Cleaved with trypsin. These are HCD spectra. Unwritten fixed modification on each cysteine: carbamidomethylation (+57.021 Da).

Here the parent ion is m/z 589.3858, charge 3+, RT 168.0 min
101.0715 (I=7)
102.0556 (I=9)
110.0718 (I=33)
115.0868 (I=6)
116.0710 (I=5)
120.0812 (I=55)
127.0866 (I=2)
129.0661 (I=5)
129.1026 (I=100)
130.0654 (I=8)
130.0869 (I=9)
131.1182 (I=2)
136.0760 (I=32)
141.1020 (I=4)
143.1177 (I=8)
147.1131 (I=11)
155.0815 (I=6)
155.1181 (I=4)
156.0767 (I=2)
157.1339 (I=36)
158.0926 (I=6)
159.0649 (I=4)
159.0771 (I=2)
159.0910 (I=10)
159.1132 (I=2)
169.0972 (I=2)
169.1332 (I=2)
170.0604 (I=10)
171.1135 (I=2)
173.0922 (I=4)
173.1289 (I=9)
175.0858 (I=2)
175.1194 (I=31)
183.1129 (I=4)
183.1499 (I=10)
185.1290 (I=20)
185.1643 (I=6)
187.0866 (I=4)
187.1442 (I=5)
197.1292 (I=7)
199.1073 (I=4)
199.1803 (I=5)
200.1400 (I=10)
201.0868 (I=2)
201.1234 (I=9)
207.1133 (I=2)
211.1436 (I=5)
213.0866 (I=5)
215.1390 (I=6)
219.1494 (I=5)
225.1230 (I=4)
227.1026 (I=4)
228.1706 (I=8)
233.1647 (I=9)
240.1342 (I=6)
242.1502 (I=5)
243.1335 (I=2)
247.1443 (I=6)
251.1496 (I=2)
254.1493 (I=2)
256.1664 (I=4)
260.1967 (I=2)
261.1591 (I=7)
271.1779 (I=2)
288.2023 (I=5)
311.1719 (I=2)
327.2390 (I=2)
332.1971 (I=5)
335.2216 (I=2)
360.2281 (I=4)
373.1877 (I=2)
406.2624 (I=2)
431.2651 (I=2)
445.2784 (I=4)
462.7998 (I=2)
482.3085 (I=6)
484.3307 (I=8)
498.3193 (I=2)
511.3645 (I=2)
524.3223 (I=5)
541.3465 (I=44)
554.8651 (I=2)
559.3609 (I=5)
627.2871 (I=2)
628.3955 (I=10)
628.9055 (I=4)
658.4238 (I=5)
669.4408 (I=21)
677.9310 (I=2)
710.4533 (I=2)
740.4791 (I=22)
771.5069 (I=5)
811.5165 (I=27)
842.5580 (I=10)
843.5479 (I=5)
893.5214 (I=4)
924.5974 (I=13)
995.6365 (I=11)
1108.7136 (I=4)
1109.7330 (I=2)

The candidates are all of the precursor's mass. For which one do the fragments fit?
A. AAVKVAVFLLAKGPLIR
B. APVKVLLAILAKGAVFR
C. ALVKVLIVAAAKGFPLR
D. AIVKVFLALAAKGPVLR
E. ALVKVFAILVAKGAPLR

D fits best.

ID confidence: 99%
Assignments: 175.1194 -> y1, 288.2023 -> y2, 484.3307 -> y4, 541.3465 -> y5, 271.1779 -> y5^2, 669.4408 -> y6, 335.2216 -> y6^2, 740.4791 -> y7, 811.5165 -> y8, 406.2624 -> y8^2, 924.5974 -> y9, 462.7998 -> y9^2, 995.6365 -> y10, 498.3193 -> y10^2, 1108.7136 -> y11, 554.8651 -> y11^2, 628.3955 -> y12^2, 677.9310 -> y13^2, 185.1290 -> b2, 511.3645 -> b5, 658.4238 -> b6, 771.5069 -> b7, 842.5580 -> b8, 158.0926 -> y1-NH3, 524.3223 -> y5-NH3, 157.1339 -> a2, 127.0866 -> internal-GP-CO, 155.0815 -> internal-GP, 169.1332 -> internal-PV-CO, 197.1292 -> internal-PV, 200.1400 -> internal-AK, 219.1494 -> internal-VF-CO, 228.1706 -> internal-VK, 233.1647 -> internal-FL-CO, 247.1443 -> internal-VF, 254.1493 -> internal-GPV, 256.1664 -> internal-ALA, 261.1591 -> internal-FL, 327.2390 -> internal-VKV, 332.1971 -> internal-FLA, 360.2281 -> internal-VFL, 431.2651 -> internal-VFLA, 445.2784 -> internal-FLAL, 120.0812 -> imm F